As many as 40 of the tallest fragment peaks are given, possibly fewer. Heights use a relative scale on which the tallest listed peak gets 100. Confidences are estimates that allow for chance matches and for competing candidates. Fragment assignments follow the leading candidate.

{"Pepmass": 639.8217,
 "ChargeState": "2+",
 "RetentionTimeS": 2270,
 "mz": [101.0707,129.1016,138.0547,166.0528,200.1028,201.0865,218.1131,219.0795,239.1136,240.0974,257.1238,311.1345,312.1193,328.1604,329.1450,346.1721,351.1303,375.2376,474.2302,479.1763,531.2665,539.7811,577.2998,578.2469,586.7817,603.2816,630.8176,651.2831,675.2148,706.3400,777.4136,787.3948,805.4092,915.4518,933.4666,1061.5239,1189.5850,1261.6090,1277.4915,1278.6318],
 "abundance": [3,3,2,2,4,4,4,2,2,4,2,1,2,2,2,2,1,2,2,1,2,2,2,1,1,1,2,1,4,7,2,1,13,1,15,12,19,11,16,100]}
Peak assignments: 218.1131 -> y2, 346.1721 -> y3, 474.2302 -> y4, 375.2376 -> b3, 577.2998 -> b5, 706.3400 -> b6, 805.4092 -> b7, 933.4666 -> b8, 1061.5239 -> b9, 531.2665 -> b9 2+, 1189.5850 -> b10, 200.1028 -> y2-H2O, 201.0865 -> y2-NH3, 328.1604 -> y3-H2O, 329.1450 -> y3-NH3, 787.3948 -> b7-H2O, 915.4518 -> b8-H2O, 586.7817 -> b10-NH3 2+, 777.4136 -> a7, 630.8176 -> p-H2O 2+, 1278.6318 -> p, 479.1763 -> FSDE internal, 101.0707 -> imm Q
Peptide call: KVFSDEVQQQA (0.99)
Modifications: none | Theoretical neutral mass: 1277.6252 Da | Share of listed intensity explained: 78% | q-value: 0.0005 | Source protein: Eukaryotic translation initiation factor 3 subunit L (EIF3L, Q9Y262) | Position in protein: 445-455 | Species: Homo sapiens | Precursor neutral mass: 1277.629 Da

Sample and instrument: The sample analysed here came from Homo sapiens. HLA-I complexes from SK-N-MC/HLA-A*02:01 cells were immunoprecipitated (bb7.2 then w6/32) and acid-eluted. Peptides were fractionated on monolithic C18 RP-HPLC into pools, then analysed label-free on an Orbitrap Fusion. No enzymatic digestion preceded the measurement of these peptides. The instrument was Orbitrap Fusion.